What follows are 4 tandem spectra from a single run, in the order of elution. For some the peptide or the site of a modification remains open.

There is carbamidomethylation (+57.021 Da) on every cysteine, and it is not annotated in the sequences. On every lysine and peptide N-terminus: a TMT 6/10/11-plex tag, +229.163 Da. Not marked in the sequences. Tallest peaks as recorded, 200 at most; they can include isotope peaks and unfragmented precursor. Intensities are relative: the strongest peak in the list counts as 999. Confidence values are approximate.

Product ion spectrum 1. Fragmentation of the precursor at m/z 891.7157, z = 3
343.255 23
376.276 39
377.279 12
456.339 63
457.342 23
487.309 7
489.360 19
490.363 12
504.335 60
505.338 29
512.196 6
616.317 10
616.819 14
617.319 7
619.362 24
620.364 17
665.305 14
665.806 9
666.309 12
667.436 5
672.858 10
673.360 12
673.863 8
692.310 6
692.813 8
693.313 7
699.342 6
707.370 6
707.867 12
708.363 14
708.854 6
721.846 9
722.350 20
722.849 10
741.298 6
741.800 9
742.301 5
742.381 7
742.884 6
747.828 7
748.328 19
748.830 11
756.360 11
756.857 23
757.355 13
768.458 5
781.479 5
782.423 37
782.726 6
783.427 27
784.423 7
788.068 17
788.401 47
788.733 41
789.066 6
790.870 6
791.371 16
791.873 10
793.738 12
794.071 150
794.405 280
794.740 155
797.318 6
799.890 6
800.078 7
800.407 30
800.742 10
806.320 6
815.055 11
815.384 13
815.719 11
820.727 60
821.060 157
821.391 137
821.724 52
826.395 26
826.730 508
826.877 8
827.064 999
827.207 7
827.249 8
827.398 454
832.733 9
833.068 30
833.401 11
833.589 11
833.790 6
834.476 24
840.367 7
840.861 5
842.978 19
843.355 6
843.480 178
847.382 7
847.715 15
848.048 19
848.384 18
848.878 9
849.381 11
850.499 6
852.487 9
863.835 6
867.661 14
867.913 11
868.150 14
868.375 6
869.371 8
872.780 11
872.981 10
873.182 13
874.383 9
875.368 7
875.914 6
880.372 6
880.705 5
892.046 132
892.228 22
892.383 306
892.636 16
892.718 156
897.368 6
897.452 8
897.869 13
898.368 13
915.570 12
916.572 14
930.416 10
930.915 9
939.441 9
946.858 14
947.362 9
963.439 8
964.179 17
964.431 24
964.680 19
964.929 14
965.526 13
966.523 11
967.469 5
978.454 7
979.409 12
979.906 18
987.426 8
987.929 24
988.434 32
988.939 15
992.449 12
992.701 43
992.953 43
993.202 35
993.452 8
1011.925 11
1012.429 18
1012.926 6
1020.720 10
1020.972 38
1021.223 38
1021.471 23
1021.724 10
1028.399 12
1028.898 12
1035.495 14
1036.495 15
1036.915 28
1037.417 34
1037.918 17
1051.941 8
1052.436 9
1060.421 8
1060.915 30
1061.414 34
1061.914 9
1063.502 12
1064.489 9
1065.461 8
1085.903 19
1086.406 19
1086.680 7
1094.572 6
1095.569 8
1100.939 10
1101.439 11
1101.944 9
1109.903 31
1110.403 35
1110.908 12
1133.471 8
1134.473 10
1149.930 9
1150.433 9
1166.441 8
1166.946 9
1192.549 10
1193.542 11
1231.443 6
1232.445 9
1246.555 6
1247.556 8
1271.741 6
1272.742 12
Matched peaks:
  456.34 b_2
  504.34 y_2
  376.28 y_1
  782.42 y_4
  505.34 y_2 M+1
  783.43 y_4 M+1
  619.36 y_3
  343.26 b_1
  457.34 b_2 M+1
  620.36 y_3 M+1
  616.82 b_9-H3PO4++ M+1
  665.31 b_9++
  965.53 b_7-H3PO4
  377.28 y_1 M+1
  666.31 b_9++ M+2
  1063.50 b_7
  673.36 b_10-H3PO4++ M+1
  1193.54 b_8 M+1
  966.52 b_7-H3PO4 M+1
  756.36 b_11-H3PO4++
  1134.47 y_7-H3PO4 M+1
  1192.55 b_8
  672.86 b_10-H3PO4++
  616.32 b_9-H3PO4++
  741.80 y_9++ M+1
  665.81 b_9++ M+1
  721.85 b_10++
  1232.45 y_7 M+1
  692.81 y_9-H3PO4++ M+1
  1247.56 y_8-H3PO4 M+1
  673.86 b_10-H3PO4++ M+2
  897.45 y_5
  1133.47 y_7-H3PO4
  1060.42 y_15-H3PO4++
  487.31 y_2-NH3
  617.32 b_9-H3PO4++ M+2
  693.31 y_9-H3PO4++ M+2
  741.30 y_9++
  850.50 b_6-H3PO4
  1231.44 y_7
  1246.56 y_8-H3PO4
  1094.57 b_8-H3PO4
  897.37 b_13-H3PO4++
  692.31 y_9-H3PO4++
  742.30 y_9++ M+2
  781.48 b_5
  667.44 b_4
Best candidate: IIPNNS[Phospho]DEHLS[Phospho]S[Phospho]DYDQK
Reliability: favoured, 80%
Not ruled out: none close
Measured neutral mass: 2672.125 Da

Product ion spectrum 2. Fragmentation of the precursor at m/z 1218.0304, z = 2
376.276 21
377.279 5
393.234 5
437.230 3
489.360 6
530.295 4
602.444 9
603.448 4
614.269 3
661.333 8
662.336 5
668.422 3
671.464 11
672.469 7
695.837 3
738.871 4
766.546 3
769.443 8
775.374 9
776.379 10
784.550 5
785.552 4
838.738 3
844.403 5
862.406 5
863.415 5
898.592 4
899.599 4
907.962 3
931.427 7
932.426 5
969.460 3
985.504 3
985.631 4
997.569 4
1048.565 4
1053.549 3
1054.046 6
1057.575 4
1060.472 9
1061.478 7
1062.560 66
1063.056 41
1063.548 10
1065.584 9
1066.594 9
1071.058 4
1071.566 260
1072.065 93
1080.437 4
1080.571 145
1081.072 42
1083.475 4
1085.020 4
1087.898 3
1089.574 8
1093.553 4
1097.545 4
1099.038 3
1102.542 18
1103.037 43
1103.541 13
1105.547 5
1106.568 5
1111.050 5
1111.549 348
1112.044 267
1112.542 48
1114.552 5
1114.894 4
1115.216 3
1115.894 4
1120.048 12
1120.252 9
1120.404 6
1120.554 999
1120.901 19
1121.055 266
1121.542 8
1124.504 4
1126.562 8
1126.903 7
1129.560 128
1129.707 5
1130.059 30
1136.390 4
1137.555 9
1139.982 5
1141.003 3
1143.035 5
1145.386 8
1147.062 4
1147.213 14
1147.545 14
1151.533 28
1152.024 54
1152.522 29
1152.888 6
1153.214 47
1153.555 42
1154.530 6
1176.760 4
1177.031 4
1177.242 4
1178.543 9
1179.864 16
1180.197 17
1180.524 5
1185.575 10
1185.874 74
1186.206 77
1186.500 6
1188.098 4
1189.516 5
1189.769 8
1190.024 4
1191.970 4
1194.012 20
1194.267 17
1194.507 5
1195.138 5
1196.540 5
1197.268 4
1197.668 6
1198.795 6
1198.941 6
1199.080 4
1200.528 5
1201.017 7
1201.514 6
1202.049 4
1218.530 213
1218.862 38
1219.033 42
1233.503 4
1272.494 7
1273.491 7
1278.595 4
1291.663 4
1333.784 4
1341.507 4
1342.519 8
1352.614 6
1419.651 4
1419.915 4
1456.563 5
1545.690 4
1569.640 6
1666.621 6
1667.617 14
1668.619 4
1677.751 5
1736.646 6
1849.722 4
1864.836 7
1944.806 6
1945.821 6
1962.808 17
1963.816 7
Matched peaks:
  376.28 y_1
  671.46 y_4-H3PO4
  1066.59 y_7-NH3
  1065.58 y_7-H2O
  775.37 b_4
  602.44 y_3
  661.33 b_3
  769.44 y_4
  672.47 y_4-H3PO4 M+1
  489.36 y_2
  1666.62 b_11
  393.23 b_1
  377.28 y_1 M+1
  844.40 b_5-H3PO4
  784.55 y_5-H3PO4
  662.34 b_3 M+1
  898.59 y_6-H3PO4
  603.45 y_3 M+1
  1341.51 b_9-H3PO4
  785.55 y_5-H3PO4 M+1
  985.63 y_7-H3PO4
  899.60 y_6-H3PO4 M+1
  530.30 b_2
Best candidate: YHMNS[Phospho]S[Phospho]ENSNLS[Phospho]LLK
Reliability: outside chance, 20%
Not ruled out: YHMNS[Phospho]SENS[Phospho]NLS[Phospho]LLK (outside chance, 15%); YHMNSS[Phospho]ENS[Phospho]NLS[Phospho]LLK (outside chance, 15%)
The site of the modification is ambiguous.
Measured neutral mass: 2434.046 Da

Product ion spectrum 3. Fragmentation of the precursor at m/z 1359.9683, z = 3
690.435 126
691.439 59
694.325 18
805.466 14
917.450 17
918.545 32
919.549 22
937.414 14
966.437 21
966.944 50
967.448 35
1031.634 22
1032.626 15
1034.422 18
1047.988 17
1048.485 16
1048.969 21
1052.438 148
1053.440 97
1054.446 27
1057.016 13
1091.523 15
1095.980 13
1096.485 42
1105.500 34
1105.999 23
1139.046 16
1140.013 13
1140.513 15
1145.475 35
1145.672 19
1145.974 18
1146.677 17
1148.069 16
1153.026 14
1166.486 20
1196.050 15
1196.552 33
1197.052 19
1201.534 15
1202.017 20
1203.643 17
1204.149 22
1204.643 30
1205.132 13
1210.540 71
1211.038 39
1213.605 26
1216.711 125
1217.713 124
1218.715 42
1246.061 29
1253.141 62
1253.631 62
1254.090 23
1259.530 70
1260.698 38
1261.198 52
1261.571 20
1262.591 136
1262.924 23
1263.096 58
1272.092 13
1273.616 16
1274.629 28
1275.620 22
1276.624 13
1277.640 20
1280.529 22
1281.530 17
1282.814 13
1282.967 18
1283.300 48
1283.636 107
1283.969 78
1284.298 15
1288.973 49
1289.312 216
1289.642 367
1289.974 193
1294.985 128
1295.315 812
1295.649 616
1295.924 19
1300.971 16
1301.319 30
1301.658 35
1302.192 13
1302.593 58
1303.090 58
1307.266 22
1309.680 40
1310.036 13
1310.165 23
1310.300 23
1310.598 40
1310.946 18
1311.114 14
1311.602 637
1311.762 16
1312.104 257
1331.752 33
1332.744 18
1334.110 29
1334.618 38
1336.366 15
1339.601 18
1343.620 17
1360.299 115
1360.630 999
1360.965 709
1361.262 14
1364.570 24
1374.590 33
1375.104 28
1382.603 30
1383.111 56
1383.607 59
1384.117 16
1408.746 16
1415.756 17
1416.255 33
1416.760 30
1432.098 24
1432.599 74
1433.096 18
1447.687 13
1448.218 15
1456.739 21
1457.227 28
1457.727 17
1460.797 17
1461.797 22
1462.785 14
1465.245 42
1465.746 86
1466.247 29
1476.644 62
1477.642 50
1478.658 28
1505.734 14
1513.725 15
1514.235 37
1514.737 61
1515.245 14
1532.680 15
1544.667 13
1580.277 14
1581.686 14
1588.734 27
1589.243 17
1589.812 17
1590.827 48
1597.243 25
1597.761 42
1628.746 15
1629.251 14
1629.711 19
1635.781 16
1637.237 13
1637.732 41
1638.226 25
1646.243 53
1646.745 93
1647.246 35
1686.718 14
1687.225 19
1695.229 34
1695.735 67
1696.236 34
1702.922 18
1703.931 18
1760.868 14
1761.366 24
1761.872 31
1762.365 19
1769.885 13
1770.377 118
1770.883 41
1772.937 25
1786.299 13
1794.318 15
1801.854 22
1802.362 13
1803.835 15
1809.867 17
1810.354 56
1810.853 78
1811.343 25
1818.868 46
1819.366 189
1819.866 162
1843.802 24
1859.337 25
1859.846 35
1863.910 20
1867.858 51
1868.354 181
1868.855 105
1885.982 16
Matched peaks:
  1052.44 b_7
  690.44 y_4
  1216.71 y_9
  1217.71 y_9 M+1
  1053.44 b_7 M+1
  1476.64 b_11-H3PO4
  1514.74 y_21++ M+2
  691.44 y_4 M+1
  1383.61 b_19-H3PO4++ M+2
  1383.11 b_19-H3PO4++ M+1
  1477.64 b_11-H3PO4 M+1
  1218.72 y_9 M+2
  1637.73 b_23++ M+1
  1514.24 y_21++ M+1
  1196.55 b_16-H3PO4++ M+1
  1331.75 y_10
  918.55 y_6
  1382.60 b_19-H3PO4++
  1478.66 b_11-H3PO4 M+2
  1054.45 b_7 M+2
  1638.23 b_23++ M+2
  1772.94 y_14-NH3
  1461.80 y_11 M+1
  1280.53 b_9
  919.55 y_6 M+1
  1031.63 y_7
  966.44 b_12++
  1456.74 y_20++
  1166.49 b_8
  1145.67 y_8
  1197.05 b_16-H3PO4++ M+2
  1034.42 b_7-H2O
  1332.74 y_10 M+1
  1703.93 y_13 M+1
  694.33 b_4
  1702.92 y_13
  1281.53 b_9 M+1
  1146.68 y_8 M+1
  917.45 b_12-H3PO4++
  1460.80 y_11
  1589.81 y_12
  1885.98 y_15-H2O
  1384.12 b_19-H3PO4++ M+3
  1196.05 b_16-H3PO4++
  1513.73 y_21++
  1448.22 y_20-NH3++
  805.47 y_5
  1515.25 y_21++ M+3
  937.41 b_6
  1786.30 b_26-H2O++
  1095.98 b_14-H3PO4++
  1637.24 b_23++
  1447.69 y_20-H2O++
Best candidate: N[Deamidated]GYEENDNNT[Phospho]LKY[Phospho]NSIEEDANILDNSLK
Reliability: probable, 85%
Not ruled out: none close
Calculated mass: 4076.8749 Da; Measured neutral mass: 4076.883 Da

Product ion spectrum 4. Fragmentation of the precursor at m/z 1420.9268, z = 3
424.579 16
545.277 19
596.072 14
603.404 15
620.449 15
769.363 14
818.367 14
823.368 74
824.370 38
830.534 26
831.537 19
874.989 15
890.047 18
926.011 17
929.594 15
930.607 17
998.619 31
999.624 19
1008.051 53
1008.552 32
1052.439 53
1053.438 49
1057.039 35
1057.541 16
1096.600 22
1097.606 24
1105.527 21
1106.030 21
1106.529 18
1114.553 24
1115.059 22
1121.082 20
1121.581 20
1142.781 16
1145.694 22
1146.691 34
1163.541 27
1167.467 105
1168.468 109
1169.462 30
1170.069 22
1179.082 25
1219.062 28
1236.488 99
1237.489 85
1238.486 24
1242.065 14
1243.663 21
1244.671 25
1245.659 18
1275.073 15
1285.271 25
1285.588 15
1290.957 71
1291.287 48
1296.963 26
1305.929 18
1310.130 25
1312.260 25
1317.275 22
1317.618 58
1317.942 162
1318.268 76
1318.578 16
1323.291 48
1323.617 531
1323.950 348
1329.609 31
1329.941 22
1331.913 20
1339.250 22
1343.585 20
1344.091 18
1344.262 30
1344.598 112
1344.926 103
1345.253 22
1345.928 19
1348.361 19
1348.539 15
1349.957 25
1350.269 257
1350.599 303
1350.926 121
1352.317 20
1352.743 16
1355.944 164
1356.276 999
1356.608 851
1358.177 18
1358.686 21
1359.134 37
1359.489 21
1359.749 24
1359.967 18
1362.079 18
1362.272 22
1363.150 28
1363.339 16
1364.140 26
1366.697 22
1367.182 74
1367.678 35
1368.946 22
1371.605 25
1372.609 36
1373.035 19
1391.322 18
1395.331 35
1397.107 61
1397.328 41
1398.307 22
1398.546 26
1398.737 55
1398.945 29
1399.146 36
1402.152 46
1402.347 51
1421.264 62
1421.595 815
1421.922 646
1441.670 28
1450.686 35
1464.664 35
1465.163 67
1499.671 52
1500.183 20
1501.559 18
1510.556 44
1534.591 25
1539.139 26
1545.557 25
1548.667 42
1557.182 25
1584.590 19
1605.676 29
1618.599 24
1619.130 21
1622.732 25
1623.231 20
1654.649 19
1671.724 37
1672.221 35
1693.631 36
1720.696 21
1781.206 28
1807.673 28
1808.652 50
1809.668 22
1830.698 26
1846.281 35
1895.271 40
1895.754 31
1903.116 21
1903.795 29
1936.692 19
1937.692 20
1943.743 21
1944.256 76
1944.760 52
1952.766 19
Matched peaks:
  1168.47 b_8 M+1
  1167.47 b_8
  1236.49 b_9-H3PO4
  1237.49 b_9-H3PO4 M+1
  823.37 b_5
  1052.44 b_7
  1053.44 b_7 M+1
  824.37 b_5 M+1
  998.62 y_7-H3PO4
  1169.46 b_8 M+2
  1219.06 y_15-NH3++
  1807.67 b_13
  1539.14 y_20-NH3++
  830.53 y_5
  1244.67 y_8 M+1
  1545.56 b_11
  1097.61 y_7 M+1
  1238.49 b_9-H3PO4 M+2
  1145.69 y_8-H3PO4
  1096.60 y_7
  1106.03 y_13++ M+1
  1105.53 y_13++
  1243.66 y_8
  1937.69 b_14 M+1
  999.62 y_7-H3PO4 M+1
  545.28 b_3
  1936.69 b_14
  831.54 y_5 M+1
  1106.53 y_13++ M+2
  603.40 y_3
  929.59 y_6
Best candidate: EGEYDNDDS[Phospho]PNFDEDS[Phospho]S[Phospho]QFKFS[Phospho]VLNNIK
Reliability: probable, 90%
Not ruled out: none close
Calculated mass: 4259.7548 Da; Measured neutral mass: 4259.759 Da

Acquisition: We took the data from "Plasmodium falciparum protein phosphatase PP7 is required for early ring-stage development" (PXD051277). The sample was obtained from Plasmodium falciparum 3D7. Conditions of this sample: strain: 3D7 DiCre PP7-HA:loxP; material: schizonts (saponin-lysed parasite pellet); medium: RPMI 1640 with Albumax II in human erythrocytes; extract: SMOAC phosphopeptide enrichment, basic reversed-phase fractionation; tmt channels: vehicle (DMSO) vs rapamycin-induced PP7 disruption, 5 each; fraction: fraction 4. Protein digestion was performed with trypsin. Instrument: Orbitrap Eclipse (fragmentation by CID).